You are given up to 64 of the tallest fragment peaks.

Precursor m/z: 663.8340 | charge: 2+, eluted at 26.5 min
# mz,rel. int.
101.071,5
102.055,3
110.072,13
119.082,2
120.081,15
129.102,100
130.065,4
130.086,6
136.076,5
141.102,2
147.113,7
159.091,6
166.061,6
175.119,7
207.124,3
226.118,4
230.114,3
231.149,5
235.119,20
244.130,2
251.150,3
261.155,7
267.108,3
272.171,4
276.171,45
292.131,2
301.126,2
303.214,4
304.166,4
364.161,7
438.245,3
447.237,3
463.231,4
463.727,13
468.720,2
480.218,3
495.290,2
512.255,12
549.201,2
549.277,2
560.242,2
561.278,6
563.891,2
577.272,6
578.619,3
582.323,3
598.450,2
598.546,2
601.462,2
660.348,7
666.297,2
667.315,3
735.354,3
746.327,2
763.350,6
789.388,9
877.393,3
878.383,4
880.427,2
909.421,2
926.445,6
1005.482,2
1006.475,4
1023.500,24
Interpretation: (+57.02)-VFPHEVNWNK, leaning
Marked peaks: {"102.055": "imm(E)", "110.072": "imm(H)", "120.081": "imm(F)", "129.102": "a1", "130.086": "y1-NH3", "147.113": "y1", "159.091": "imm(W)", "207.124": "internal-PH-CO", "235.119": "internal-PH", "244.130": "y2-NH3", "261.155": "y2", "267.108": "internal-HE", "276.171": "a2", "304.166": "b2", "364.161": "internal-PHE", "447.237": "y3", "463.231": "internal-PHEV", "463.727": "y7 2+", "480.218": "internal-HEVN", "512.255": "y8 2+", "561.278": "y4", "577.272": "y9-NH3 2+", "660.348": "y5", "667.315": "b5", "763.350": "internal-PHEVNW", "789.388": "y6", "880.427": "b7", "909.421": "y7-NH3", "926.445": "y7", "1005.482": "y8-H2O", "1006.475": "y8-NH3", "1023.500": "y8"}

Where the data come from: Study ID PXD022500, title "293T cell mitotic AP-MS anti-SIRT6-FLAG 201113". The biological source of the sample is Homo sapiens. Recorded for this sample: strain: HEK293T; material: cells; treatment: paclitaxel (mitotic arrest); time: mitosis; medium: DMEM with 10% fetal bovine serum; extract: anti-FLAG immunoprecipitation, in-gel digest. Proteolysis was carried out with trypsin. The peptide ions were fragmented by HCD; the mass spectrometer was Q Exactive HF.